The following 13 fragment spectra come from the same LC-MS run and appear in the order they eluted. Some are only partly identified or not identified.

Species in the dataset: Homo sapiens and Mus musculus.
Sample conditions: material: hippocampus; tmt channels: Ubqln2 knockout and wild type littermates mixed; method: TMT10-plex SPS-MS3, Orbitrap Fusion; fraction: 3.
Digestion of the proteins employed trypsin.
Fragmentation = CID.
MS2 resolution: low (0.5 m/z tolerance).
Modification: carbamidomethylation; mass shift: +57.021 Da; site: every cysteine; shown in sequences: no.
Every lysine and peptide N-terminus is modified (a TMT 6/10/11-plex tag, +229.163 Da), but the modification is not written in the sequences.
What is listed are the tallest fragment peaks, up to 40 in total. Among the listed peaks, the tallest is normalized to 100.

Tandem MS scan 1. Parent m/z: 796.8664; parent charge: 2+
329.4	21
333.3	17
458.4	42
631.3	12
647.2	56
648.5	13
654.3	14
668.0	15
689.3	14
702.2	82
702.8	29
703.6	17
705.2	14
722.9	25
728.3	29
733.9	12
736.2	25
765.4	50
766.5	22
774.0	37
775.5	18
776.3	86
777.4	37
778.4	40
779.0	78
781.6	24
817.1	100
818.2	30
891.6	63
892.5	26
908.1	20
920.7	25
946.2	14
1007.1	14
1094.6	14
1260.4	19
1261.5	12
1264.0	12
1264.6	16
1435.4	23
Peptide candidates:
#1 VEEDDEGQETGR [99%]
PTMs: only the fixed ones
Elemental formula: C60[13C]4H102N17[15N]O29
Matched intensity: 51%
Backbone bonds with an ion: 6 of 11
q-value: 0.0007
Order not shown by the fragments: E3-D4, G7-E9, T10-R12
Annotated peaks:
| m/z | ion |
|---|---|
| 333.3 | y3 |
| 647.2 | y6 |
| 776.3 | y7 |
| 891.6 | y8 |
| 1264.6 | y11 |
| 329.4 | b1 |
| 458.4 | b2 |
| 702.2 | b4 |
| 817.1 | b5 |
| 946.2 | b6 |
| 1260.4 | b9 |
| 777.4 | y7 iso1 |
| 818.2 | b5 iso1 |
| 892.5 | y8 iso1 |
| 1261.5 | b9 iso1 |

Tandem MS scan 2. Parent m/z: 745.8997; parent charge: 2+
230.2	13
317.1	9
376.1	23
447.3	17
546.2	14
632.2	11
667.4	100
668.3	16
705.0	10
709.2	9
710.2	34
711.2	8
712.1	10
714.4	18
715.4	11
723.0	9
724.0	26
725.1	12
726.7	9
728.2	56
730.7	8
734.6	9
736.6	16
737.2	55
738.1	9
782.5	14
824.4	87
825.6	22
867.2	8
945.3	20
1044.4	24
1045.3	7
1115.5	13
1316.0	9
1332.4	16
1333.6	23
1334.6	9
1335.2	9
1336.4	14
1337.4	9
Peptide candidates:
#1 STQYDGYAK [99%]
PTMs: only the fixed ones
Elemental formula: C61[13C]8H105N13[15N]2O21
Matched intensity: 54%
Backbone bonds with an ion: 6 of 8
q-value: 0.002
Order not shown by the fragments: T2-Q3, G6-Y7
Annotated peaks:
| m/z | ion |
|---|---|
| 376.1 | y1 |
| 447.3 | y2 |
| 667.4 | y4 |
| 782.5 | y5 |
| 945.3 | y6 |
| 317.1 | b1 |
| 546.2 | b3 |
| 709.2 | b4 |
| 824.4 | b5 |
| 1044.4 | b7 |
| 1115.5 | b8 |
| 737.2 | p-H2O 2+ |
| 668.3 | y4 iso1 |
| 825.6 | b5 iso1 |
| 1045.3 | b7 iso1 |

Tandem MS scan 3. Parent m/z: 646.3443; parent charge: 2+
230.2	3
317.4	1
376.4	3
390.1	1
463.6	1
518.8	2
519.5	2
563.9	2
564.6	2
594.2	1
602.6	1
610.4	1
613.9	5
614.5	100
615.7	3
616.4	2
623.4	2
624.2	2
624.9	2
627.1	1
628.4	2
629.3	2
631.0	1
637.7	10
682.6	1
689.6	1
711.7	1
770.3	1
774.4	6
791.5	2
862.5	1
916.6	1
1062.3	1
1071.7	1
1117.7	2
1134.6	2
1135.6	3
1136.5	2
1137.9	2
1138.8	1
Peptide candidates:
#1 SYTM(+15.99)MGK [75%]
#2 SYTMM(+15.99)GK [15%]
Annotated peaks, assuming the first:
| m/z | ion |
|---|---|
| 376.4 | y1 |
| 564.6 | y3 |
| 637.7 | p-H2O 2+ |

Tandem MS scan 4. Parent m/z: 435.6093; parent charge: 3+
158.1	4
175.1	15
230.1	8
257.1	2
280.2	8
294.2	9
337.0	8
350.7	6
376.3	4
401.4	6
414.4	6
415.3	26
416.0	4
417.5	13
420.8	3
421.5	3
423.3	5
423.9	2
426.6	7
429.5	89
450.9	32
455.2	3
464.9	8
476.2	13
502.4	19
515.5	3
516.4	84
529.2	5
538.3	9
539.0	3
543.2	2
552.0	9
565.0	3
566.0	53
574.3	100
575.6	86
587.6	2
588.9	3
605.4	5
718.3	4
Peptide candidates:
#1 KIEAMVR [99%]
PTMs: only the fixed ones
Elemental formula: C52[13C]8H107N13[15N]2O14S
Matched intensity: 50%
Backbone bonds with an ion: 6 of 6
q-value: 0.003
Order not shown by the fragments: none
Annotated peaks:
| m/z | ion |
|---|---|
| 175.1 | y1 |
| 476.2 | y4 |
| 605.4 | y5 |
| 718.3 | y6 |
| 587.6 | b1 |
| 415.3 | b3 2+ |
| 450.9 | b4 2+ |
| 516.4 | b5 2+ |
| 566.0 | b6 2+ |
| 158.1 | y1-NH3 |
| 294.2 | b1 2+ or y5-H2O 2+ |
| 429.5 | p-H2O 3+ |

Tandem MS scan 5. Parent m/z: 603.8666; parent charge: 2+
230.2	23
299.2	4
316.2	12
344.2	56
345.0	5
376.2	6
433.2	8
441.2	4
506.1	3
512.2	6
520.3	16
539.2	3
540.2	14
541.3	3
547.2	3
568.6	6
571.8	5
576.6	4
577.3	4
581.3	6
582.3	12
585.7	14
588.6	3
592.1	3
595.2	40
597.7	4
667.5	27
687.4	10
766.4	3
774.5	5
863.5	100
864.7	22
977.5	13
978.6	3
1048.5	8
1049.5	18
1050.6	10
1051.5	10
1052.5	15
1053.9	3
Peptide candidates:
#1 NPVFSGK [99%]
PTMs: only the fixed ones
Elemental formula: C50[13C]8H93N11[15N]2O14
Matched intensity: 65%
Backbone bonds with an ion: 6 of 6
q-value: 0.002
Order not shown by the fragments: none
Annotated peaks:
| m/z | ion |
|---|---|
| 376.2 | y1 |
| 433.2 | y2 |
| 520.3 | y3 |
| 667.5 | y4 |
| 766.4 | y5 |
| 863.5 | y6 |
| 344.2 | b1 |
| 441.2 | b2 |
| 540.2 | b3 |
| 687.4 | b4 |
| 774.5 | b5 |
| 316.2 | a1 |
| 512.2 | a3 |
| 595.2 | p-H2O 2+ |
| 541.3 | b3 iso1 |
| 864.7 | y6 iso1 |

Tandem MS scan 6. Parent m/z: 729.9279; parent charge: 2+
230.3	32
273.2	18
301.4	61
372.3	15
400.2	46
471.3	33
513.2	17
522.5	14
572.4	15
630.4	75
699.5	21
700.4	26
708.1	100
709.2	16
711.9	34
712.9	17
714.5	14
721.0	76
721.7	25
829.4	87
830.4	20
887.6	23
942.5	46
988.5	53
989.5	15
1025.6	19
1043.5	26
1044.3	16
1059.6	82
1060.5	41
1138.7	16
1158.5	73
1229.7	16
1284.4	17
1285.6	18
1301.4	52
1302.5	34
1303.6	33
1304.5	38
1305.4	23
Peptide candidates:
#1 AVATQELTLQR [99%]
PTMs: only the fixed ones
Elemental formula: C60[13C]4H112N17[15N]O20
Matched intensity: 65%
Backbone bonds with an ion: 8 of 10
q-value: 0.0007
Order not shown by the fragments: L9-R11
Annotated peaks:
| m/z | ion |
|---|---|
| 630.4 | y5 |
| 887.6 | y7 |
| 988.5 | y8 |
| 1059.6 | y9 |
| 1158.5 | y10 |
| 301.4 | b1 |
| 400.2 | b2 |
| 471.3 | b3 |
| 572.4 | b4 |
| 700.4 | b5 |
| 829.4 | b6 |
| 942.5 | b7 |
| 1043.5 | b8 |
| 1025.6 | b8-H2O |
| 1138.7 | b9-H2O |
| 273.2 | a1 |
| 372.3 | a2 |
| 721.0 | p-H2O 2+ |
| 721.7 | p-NH3 2+ |
| 830.4 | b6 iso1 |
| 989.5 | y8 iso1 |
| 1044.3 | b8 iso1 |
| 1060.5 | y9 iso1 |

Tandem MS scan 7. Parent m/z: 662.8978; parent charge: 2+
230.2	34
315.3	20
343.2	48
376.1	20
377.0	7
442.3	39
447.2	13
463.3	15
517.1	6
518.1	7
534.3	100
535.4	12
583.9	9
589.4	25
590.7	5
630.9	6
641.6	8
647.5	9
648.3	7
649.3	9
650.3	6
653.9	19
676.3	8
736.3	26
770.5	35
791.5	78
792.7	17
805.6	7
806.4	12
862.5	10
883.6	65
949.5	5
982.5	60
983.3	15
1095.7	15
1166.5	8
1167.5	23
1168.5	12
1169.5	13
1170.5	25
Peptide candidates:
#1 IVFSDASK [99%]
PTMs: only the fixed ones
Elemental formula: C55[13C]8H103N11[15N]2O17
Matched intensity: 67%
Backbone bonds with an ion: 7 of 7
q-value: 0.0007
Order not shown by the fragments: none
Annotated peaks:
| m/z | ion |
|---|---|
| 376.1 | y1 |
| 463.3 | y2 |
| 534.3 | y3 |
| 649.3 | y4 |
| 736.3 | y5 |
| 883.6 | y6 |
| 982.5 | y7 |
| 343.2 | b1 |
| 442.3 | b2 |
| 589.4 | b3 |
| 676.3 | b4 |
| 791.5 | b5 |
| 862.5 | b6 |
| 949.5 | b7 |
| 517.1 | y3-NH3 |
| 315.3 | a1 |
| 653.9 | p-H2O 2+ |
| 535.4 | y3 iso1 |
| 983.3 | y7 iso1 |

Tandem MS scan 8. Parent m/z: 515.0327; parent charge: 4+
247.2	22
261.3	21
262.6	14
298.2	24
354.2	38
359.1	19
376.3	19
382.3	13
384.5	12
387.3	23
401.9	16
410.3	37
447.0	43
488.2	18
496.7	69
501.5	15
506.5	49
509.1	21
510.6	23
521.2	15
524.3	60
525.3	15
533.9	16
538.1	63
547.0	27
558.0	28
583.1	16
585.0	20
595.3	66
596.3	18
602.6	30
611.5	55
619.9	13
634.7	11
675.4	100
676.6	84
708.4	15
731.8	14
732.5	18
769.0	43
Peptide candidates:
#1 GPHGQGEVTEQLAHLVR [99%]
PTMs: only the fixed ones
Elemental formula: C86[13C]4H146N27[15N]O27
Matched intensity: 51%
Backbone bonds with an ion: 10 of 16
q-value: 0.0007
Order not shown by the fragments: G1-H3, G4-G6, L15-R17
Annotated peaks:
| m/z | ion |
|---|---|
| 387.3 | y3 |
| 524.3 | y4 |
| 595.3 | y5 |
| 708.4 | y6 |
| 533.9 | y9 2+ |
| 769.0 | y14 2+ |
| 521.2 | b3 |
| 261.3 | b3 2+ |
| 382.3 | b6 2+ |
| 447.0 | b7 2+ |
| 496.7 | b8 2+ |
| 547.0 | b9 2+ |
| 611.5 | b10 2+ |
| 675.4 | b11 2+ |
| 510.6 | p-H2O 4+ |
| 525.3 | y4 iso1 |
| 596.3 | y5 iso1 |

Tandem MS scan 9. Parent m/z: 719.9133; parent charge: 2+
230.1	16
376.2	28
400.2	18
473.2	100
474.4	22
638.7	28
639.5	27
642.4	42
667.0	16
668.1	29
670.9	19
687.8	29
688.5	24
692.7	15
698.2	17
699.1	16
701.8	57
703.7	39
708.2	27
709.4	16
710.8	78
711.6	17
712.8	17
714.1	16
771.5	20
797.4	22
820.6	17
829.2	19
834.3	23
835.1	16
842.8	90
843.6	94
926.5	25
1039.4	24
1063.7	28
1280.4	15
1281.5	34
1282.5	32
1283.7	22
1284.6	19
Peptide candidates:
#1 GILEEYEK [98%]
PTMs: only the fixed ones
Elemental formula: C60[13C]8H109N11[15N]2O20
Matched intensity: 26%
Backbone bonds with an ion: 5 of 7
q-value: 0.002
Order not shown by the fragments: G1-I2, Y6-E7
Annotated peaks:
| m/z | ion |
|---|---|
| 376.2 | y1 |
| 668.1 | y3 |
| 797.4 | y4 |
| 926.5 | y5 |
| 1039.4 | y6 |
| 400.2 | b2 |
| 642.4 | b4 |
| 771.5 | b5 |
| 1063.7 | b7 |
| 710.8 | p-H2O 2+ |

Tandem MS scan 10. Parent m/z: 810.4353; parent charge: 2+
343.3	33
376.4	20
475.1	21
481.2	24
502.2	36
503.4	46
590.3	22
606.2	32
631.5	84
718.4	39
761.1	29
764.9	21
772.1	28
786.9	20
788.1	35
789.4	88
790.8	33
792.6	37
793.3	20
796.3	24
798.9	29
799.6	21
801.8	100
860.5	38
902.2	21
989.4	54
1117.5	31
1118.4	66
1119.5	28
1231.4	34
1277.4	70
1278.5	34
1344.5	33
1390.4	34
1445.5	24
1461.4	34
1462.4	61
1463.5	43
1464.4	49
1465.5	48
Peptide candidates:
#1 LCSQAAEELITR [99%]
PTMs: only the fixed ones
Elemental formula: C65[13C]4H119N18[15N]O23S
Matched intensity: 52%
Backbone bonds with an ion: 11 of 11
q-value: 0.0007
Order not shown by the fragments: none
Annotated peaks:
| m/z | ion |
|---|---|
| 502.2 | y4 |
| 631.5 | y5 |
| 902.2 | y8 |
| 1117.5 | y10 |
| 1277.4 | y11 |
| 343.3 | b1 |
| 503.4 | b2 |
| 590.3 | b3 |
| 718.4 | b4 |
| 789.4 | b5 |
| 860.5 | b6 |
| 989.4 | b7 |
| 1118.4 | b8 |
| 1231.4 | b9 |
| 1344.5 | b10 |
| 1445.5 | b11 |
| 475.1 | a2 |
| 1119.5 | b8 iso1 |
| 1278.5 | y11 iso1 |

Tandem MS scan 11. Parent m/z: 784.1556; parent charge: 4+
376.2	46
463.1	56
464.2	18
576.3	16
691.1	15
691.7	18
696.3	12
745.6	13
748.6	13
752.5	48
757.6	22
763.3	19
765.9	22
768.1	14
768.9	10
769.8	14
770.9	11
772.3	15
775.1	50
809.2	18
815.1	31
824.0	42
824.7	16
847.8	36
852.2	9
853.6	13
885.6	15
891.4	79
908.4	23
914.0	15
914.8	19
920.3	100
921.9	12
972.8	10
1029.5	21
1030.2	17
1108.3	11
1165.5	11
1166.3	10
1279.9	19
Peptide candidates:
#1 SEVPERPNNCYAGPSGLGTGGLDISK [90%]
PTMs: only the fixed ones
Elemental formula: C128[13C]8H219N35[15N]2O45S
Matched intensity: 26%
Backbone bonds with an ion: 8 of 25
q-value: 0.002
Order not shown by the fragments: S1-A12, G13-G16, G18-T19, L22-D23
Annotated peaks:
| m/z | ion |
|---|---|
| 376.2 | y1 |
| 463.1 | y2 |
| 576.3 | y3 |
| 824.0 | b12 2+ |
| 972.8 | b16 2+ |
| 1029.5 | b17 2+ |
| 1108.3 | b19 2+ |
| 1165.5 | b21 2+ |
| 1279.9 | b23 2+ |
| 464.2 | y2 iso1 |

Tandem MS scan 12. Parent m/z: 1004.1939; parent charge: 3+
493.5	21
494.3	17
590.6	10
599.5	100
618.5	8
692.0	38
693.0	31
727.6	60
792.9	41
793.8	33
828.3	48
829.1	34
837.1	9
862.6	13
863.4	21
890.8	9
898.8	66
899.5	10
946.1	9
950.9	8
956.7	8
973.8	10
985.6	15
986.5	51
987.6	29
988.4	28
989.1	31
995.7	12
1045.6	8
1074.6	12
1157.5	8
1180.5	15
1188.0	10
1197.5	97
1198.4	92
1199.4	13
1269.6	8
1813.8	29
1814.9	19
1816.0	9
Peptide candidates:
#1 QEIQEGQINIAMASAPNPPSSGAGGK [60%]
#2 anything else [40%]
Annotated peaks:
| m/z | ion |
|---|---|
| 618.5 | y5 |
| 986.5 | y9 |
| 1197.5 | y11 |
| 599.5 | y11 2+ |
| 1269.6 | b9 |
| 692.0 | b10 2+ |
| 727.6 | b11 2+ |
| 792.9 | b12 2+ |
| 828.3 | b13 2+ |
| 1813.8 | b15 |
| 1180.5 | y11-NH3 |
| 898.8 | b15-H2O 2+ |
| 1188.0 | b21-H2O 2+ |
| 987.6 | y9 iso1 |
| 1198.4 | y11 iso1 |
| 1814.9 | b15 iso1 |

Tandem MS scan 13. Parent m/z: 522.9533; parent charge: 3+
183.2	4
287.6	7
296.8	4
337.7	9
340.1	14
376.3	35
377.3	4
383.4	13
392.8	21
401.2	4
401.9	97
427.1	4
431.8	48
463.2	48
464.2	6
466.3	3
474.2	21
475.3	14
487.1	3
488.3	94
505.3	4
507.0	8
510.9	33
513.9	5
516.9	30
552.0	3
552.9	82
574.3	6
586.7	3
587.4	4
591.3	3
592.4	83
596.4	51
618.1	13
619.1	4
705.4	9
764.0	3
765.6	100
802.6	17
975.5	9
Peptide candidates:
#1 MPCFPIESK [99%]
PTMs: only the fixed ones
Elemental formula: C65[13C]8H117N13[15N]2O18S2
Matched intensity: 84%
Backbone bonds with an ion: 6 of 8
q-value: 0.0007
Order not shown by the fragments: M1-C3
Annotated peaks:
| m/z | ion |
|---|---|
| 376.3 | y1 |
| 463.2 | y2 |
| 592.4 | y3 |
| 296.8 | y3 2+ |
| 705.4 | y4 |
| 802.6 | y5 |
| 401.9 | y5 2+ |
| 618.1 | b3 |
| 765.6 | b4 |
| 383.4 | b4 2+ |
| 431.8 | b5 2+ |
| 975.5 | b6 |
| 488.3 | b6 2+ |
| 552.9 | b7 2+ |
| 596.4 | b8 2+ |
| 574.3 | y3-H2O |
| 392.8 | y5-H2O 2+ |
| 466.3 | y6-H2O 2+ |
| 587.4 | b8-H2O 2+ |
| 516.9 | p-H2O 3+ |
| 377.3 | y1 iso1 |
| 464.2 | y2 iso1 |
| 619.1 | b3 iso1 |